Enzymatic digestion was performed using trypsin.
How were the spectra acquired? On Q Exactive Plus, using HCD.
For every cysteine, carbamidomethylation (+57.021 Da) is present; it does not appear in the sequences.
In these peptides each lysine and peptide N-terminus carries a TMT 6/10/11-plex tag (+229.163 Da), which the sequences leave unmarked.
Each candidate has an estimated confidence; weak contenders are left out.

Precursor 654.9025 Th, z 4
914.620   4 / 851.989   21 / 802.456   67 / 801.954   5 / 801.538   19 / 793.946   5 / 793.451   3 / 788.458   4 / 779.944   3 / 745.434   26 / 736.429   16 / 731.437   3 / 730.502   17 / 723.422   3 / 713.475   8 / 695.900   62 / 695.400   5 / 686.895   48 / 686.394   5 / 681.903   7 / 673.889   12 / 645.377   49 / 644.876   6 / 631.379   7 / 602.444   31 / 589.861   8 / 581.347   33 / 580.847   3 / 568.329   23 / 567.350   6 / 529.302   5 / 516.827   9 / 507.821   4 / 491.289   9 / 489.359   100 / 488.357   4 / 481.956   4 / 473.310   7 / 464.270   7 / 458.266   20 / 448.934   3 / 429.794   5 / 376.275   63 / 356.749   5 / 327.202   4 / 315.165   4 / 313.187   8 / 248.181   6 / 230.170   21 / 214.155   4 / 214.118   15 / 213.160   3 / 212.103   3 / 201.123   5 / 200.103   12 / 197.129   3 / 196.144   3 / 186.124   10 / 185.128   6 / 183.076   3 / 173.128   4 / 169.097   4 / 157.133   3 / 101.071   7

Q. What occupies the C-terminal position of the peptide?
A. Lysine (K)

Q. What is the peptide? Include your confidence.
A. KTGLSSEQTVNVLAQILK
Est. probability: 0.99
Not ruled out: -

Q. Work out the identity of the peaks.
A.
- y2, 489.359
- b11²⁺, 802.456
- y1, 376.275
- b9²⁺, 695.900
- b8²⁺, 645.377
- b9-H2O²⁺, 686.895
- b7²⁺, 581.347
- y3, 602.444
- b10²⁺, 745.434
- b12²⁺, 851.989
- tag ion, 230.170
- y5, 801.538
- y4, 730.502
- b10-H2O²⁺, 736.429
- int. VN, 214.118
- int. AQ, 200.103
- int. VN-CO, 186.124
- b6²⁺, 516.827
- y4-NH3, 713.475
- int. VNV, 313.187
- b5²⁺, 473.310
- Imm-Q, 101.071
- int. LA, 185.128
- b11-NH3²⁺, 793.946
- b4²⁺, 429.794
- int. LS, 201.123
- y6, 914.620
- int. LS-CO, 173.128
- int. NVL, 327.202
- int. TVN, 315.165
- b6-H2O²⁺, 507.821
- int. LA-CO, 157.133
- b11-H2O²⁺, 793.451
- int. VL, 213.160

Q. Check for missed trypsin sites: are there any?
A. 1 altogether: after K1.